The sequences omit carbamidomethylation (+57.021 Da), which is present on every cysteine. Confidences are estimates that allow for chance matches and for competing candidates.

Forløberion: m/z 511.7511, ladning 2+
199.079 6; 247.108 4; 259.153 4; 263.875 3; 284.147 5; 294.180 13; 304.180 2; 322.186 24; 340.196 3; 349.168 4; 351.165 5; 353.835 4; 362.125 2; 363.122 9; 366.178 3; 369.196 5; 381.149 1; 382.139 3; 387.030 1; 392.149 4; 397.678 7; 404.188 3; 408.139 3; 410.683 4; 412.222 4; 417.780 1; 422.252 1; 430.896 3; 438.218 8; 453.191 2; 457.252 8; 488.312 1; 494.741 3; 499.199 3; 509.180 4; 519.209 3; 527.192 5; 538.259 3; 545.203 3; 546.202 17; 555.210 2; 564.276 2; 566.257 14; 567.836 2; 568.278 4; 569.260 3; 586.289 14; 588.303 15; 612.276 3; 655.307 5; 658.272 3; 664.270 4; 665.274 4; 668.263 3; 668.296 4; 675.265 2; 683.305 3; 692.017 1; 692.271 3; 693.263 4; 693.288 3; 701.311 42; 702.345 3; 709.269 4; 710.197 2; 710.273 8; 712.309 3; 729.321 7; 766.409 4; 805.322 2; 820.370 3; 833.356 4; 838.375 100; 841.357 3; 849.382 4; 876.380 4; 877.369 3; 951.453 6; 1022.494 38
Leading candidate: ALHN[Deamidated]EYFK [very high, 99%]
PTMs: deamidation on N4
Calculated monoisotopic mass: 1021.4869 Da
Precursor mass error: +0.7 ppm
Intensity explained: 59%
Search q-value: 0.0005
Source protein: Parvulin-like PPIase (BruAb1_1919, Q57AV6)
Order taken from the database: none
Ion assignments:
294.180,y2 +FK
457.252,y3 +Y
586.289,y4 +E
701.311,y5 +N[Deamidated]
351.165,y5²⁺
838.375,y6 +H
951.453,y7 +L
322.186,b3 +ALH
566.257,b5 +N[Deamidated]E
729.321,b6 +Y
876.380,b7 +F
568.278,y4-H2O
569.260,y4-NH3
683.305,y5-H2O
820.370,y6-H2O
410.683,y6-H2O²⁺
304.180,b3-H2O
538.259,a5
1022.494,p
366.178,int(LHN[Deamidated])
382.139,int(HN[Deamidated]E)
408.139,int(N[Deamidated]EY)
545.203,int(HN[Deamidated]EY)
555.210,int(N[Deamidated]EYF)

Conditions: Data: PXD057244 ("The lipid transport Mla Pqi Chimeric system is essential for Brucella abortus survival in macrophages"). The sample comes from Brucella abortus. Recorded for this sample: material: cell lysate; extract: Strep-tag affinity pull-down of MpcA (MagStrep XT beads). Enzyme used for proteolysis: trypsin. Data were collected on timsTOF Pro.